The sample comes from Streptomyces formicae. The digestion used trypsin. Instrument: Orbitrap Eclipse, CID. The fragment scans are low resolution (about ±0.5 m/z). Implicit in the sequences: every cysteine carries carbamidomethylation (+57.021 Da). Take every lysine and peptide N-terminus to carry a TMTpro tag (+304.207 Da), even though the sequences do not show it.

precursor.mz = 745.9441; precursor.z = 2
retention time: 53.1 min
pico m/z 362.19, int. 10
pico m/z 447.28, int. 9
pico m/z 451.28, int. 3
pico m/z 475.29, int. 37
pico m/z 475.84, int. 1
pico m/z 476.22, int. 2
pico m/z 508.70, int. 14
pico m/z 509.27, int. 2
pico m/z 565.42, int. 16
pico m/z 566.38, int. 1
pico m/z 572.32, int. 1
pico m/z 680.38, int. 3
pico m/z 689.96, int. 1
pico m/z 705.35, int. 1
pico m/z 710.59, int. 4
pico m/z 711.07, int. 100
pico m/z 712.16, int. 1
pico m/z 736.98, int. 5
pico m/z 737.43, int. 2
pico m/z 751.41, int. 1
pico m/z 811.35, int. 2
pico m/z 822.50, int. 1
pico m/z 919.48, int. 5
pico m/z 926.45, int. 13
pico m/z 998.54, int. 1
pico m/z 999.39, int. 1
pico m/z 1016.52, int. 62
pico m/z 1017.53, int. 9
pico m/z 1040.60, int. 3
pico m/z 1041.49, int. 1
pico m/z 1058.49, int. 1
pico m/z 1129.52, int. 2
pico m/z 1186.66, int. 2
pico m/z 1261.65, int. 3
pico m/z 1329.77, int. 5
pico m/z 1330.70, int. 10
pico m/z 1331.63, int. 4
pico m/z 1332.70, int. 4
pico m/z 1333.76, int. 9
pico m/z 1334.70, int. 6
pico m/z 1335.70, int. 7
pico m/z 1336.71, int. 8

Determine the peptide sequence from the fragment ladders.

With m/z 745.9441 and charge 2+, the precursor has a neutral mass of 1489.874 Da.

y series, reading in from the C-terminus, initial value water plus a proton (19.018):
y1 451.28: +432.26 = K(+304.21)
y3 680.38: +229.10 = tentatively D + N, or Q + T, order unknown
y ion 919.48: +239.10 = a gap (residues unknown)
y ion 1016.52: +97.04 = P
y ion 1129.52: +113.00 = L/I
From the final y ion to the whole peptide (MH+): 361.36 = G with the terminal +304.21

b ions: N-terminus first, starting mass one proton (1.007):
b1 362.19: +361.18 = G with the terminal +304.21
b2 475.29: +113.10 = L/I
b3 572.32: +97.03 = P
b ion 926.45: +354.13 = a gap (residues unknown)
b ion 1040.60: +114.15 = N
From the last b ion to the whole peptide (MH+, less water): 432.27 = K(+304.21)

Given the precursor mass, the b ion at 926.45 and the y ion at 680.38 break bonds that are 114.94 apart: D

Reading, N- to C-terminus: GLP<gap 239.10>DNK (unresolved stretches are given as masses). L = Leu or Ile.

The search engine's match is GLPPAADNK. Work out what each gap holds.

The gap of 239.10 is PAA, calculated 239.127.
Total: 1489.875 Da calculated, 1489.874 Da from the precursor.

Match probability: 99%
What each peak is:
m/z 362.19: b1
m/z 447.28: a2
m/z 451.28: y1
m/z 475.29: b2
m/z 508.70: y7^2
m/z 565.42: y2 or y8^2
m/z 572.32: b3
m/z 680.38: y3
m/z 736.98: prec-18^2
m/z 919.48: y6
m/z 926.45: b7
m/z 998.54: y7-18
m/z 1016.52: y7
m/z 1017.53: y7 iso1
m/z 1040.60: b8
m/z 1041.49: b8 iso1
m/z 1129.52: y8